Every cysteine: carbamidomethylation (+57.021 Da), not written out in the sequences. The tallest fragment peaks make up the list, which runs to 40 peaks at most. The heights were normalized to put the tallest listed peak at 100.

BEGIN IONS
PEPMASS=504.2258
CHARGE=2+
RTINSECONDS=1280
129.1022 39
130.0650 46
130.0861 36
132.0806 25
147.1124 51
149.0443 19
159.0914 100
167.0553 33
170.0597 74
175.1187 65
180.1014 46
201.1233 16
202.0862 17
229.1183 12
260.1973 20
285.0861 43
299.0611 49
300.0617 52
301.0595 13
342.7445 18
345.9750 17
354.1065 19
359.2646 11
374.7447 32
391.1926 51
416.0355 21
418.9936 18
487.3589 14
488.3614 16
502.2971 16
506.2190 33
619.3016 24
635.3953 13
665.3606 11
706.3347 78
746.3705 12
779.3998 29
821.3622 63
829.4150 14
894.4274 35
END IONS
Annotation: 175.1187 (y1), 391.1926 (y3), 506.2190 (y4), 619.3016 (y5), 706.3347 (y6), 821.3622 (y7), 159.0914 (imm W)
ID: WDSLDTDR 99%
Mass error: +1.4 ppm; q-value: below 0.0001; Measured neutral mass: 1006.437 Da; Order taken from the database: T6-D7

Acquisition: Digest: trypsin. Spectra were recorded on Q Exactive using HCD fragmentation.